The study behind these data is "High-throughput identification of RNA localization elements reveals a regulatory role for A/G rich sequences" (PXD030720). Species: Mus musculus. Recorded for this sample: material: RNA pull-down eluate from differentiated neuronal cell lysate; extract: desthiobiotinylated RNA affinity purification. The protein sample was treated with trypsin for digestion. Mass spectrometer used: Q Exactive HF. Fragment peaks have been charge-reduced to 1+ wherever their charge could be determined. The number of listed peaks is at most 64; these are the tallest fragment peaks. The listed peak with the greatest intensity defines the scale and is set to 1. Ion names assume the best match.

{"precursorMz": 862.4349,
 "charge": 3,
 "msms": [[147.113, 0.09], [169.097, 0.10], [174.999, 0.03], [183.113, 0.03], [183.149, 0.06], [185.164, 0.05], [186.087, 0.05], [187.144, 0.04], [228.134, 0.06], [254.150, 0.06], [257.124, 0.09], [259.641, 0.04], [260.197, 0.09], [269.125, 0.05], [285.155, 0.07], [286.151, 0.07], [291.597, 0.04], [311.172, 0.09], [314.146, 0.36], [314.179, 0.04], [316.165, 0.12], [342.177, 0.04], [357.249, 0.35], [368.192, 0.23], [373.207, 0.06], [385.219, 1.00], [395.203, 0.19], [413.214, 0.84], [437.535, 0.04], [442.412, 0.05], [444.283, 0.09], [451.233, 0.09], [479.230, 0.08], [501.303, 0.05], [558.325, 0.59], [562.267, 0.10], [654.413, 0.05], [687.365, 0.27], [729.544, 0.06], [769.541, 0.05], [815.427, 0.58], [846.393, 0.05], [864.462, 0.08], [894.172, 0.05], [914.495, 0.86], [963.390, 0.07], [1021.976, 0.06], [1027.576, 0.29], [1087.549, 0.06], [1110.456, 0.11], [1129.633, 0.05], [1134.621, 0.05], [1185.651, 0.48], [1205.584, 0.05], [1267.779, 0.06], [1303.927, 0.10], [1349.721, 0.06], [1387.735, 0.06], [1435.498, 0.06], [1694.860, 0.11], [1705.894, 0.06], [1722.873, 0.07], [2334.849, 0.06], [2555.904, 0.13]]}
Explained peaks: 147.113 is y1 +K, 260.197 is y2 +I, 357.249 is y3 +P, 444.283 is y4 +S, 501.303 is y5 +G, 558.325 is y6 +G, 687.365 is y7 +E, 815.427 is y8 +Q, 914.495 is y9 +V, 1027.576 is y10 +L, 1185.651 is y12 +GT, 1694.860 is y17, 186.087 is b3 +AGG, 257.124 is b4 +A, 314.146 is b5 +G, 413.214 is b6 +V, 395.203 is b6-H2O, 286.151 is a5, 385.219 is a6, 169.097 is int(PA), 228.134 is int(VQ), 254.150 is int(GVP), 285.155 is int(GAGV), 316.165 is int(PAF), 479.230 is int(PAFY)
First choice: AGGAGVPAFYTSTGYGTLVQEGGSPIK (prob. 99%)
Chemical formula: C116H177N29O38; Explained intensity: 73%; Bond coverage: 16 of 26; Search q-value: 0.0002; From protein: Succinyl-CoA:3-ketoacid coenzyme A transferase 1, mitochondrial (Oxct1, Q9D0K2); Residues: 147-173; Organism: Mus musculus; Precursor neutral mass: 2584.283 Da; Order not fixed by the main ion series: A1-G3, P7-Y10, T11-Y15, G16-T17